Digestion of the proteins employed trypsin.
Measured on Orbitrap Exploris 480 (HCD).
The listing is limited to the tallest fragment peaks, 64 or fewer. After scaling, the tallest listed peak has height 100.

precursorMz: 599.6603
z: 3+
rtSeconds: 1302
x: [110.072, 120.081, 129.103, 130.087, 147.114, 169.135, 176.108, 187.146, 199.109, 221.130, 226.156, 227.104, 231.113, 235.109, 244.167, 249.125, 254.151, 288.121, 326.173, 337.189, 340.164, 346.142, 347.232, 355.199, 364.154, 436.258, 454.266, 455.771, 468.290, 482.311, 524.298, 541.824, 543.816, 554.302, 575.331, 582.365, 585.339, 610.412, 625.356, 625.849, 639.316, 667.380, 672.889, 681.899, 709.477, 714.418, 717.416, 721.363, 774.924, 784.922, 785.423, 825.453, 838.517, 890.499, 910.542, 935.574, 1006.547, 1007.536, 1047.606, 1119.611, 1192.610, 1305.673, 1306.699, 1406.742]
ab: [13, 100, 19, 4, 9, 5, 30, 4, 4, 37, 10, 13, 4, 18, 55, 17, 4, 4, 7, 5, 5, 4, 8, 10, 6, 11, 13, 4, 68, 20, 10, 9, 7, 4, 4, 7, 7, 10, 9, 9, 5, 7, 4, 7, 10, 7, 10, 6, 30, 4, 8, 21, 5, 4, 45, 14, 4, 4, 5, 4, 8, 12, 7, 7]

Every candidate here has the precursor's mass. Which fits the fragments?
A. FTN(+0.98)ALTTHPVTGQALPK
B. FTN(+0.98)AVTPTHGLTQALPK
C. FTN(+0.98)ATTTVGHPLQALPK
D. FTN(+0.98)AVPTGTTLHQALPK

FTN(+0.98)ALTTHPVTGQALPK, choice A.

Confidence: 0.99
What each peak is: 147.114 y1 +K, 244.167 y2 +P, 714.418 y7, 910.542 y9 +PV, 455.771 y9 2+, 1047.606 y10 +H, 524.298 y10 2+, 625.356 y12 2+ +TT, 681.899 y13 2+ +L, 717.416 y14 2+ +A, 774.924 y15 2+ +N(+0.98), 825.453 y16 2+ +T, 249.125 b2 +FT, 364.154 b3 +N(+0.98), 129.103 y1-H2O, 130.087 y1-NH3, 226.156 y2-H2O, 672.889 y13-H2O 2+, 231.113 b2-H2O, 346.142 b3-H2O, 221.130 a2, 288.121 int. TN(+0.98)A, 340.164 int. TTH, 355.199 int. PVTG, 110.072 imm(H), 120.081 imm(F)